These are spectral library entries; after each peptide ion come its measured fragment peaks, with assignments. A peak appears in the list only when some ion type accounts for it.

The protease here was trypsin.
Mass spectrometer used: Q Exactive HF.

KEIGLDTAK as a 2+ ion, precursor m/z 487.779
129.10   100 = y1-H2O,
130.09   24 = y1-NH3,
147.11   26 = y1,
200.14   5 = y2-H2O,
201.12   11 = y2-NH3,
218.15   14 = y2,
240.13   18 = b2-H2O,
241.12   6 = b2-NH3,
258.15   7 = b2,
286.14   7 = int(GLD),
300.16   6 = int(EIG),
319.20   20 = y3,
387.19   8 = int(GLDT),
434.22   9 = y4,
547.31   4 = y5,
604.33   20 = y6,
717.41   23 = y7,
828.44   6 = b8,
846.45   10 = y8
Probability: 99%

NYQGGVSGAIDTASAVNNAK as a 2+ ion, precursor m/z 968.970
129.10   62 = y1-H2O,
130.09   15 = y1-NH3,
136.08   62 = immonium Y,
147.11   20 = y1,
186.09   25 = int(QG),
218.15   11 = y2,
226.12   22 = int(GVS-H2O),
243.11   23 = int(QGG),
244.13   11 = int(GVS),
250.12   100 = a2,
261.09   10 = b2-NH3,
278.11   40 = b2,
292.13   14 = int(YQ),
315.17   11 = y3-NH3,
332.19   24 = y3,
388.16   10 = b3-H2O,
389.15   11 = b3-NH3,
406.17   54 = b3,
429.21   35 = y4-NH3,
446.24   57 = y4,
503.19   16 = b5-NH3,
545.31   35 = y5,
602.26   16 = b6-NH3,
616.34   25 = y6,
686.35   13 = y7-NH3,
703.38   39 = y7,
774.41   24 = y8,
875.46   46 = y9,
990.49   52 = y10,
1103.56   24 = y11,
1231.62   22 = y13,
1301.63   11 = y14-NH3,
1318.66   41 = y14
Probability: 99%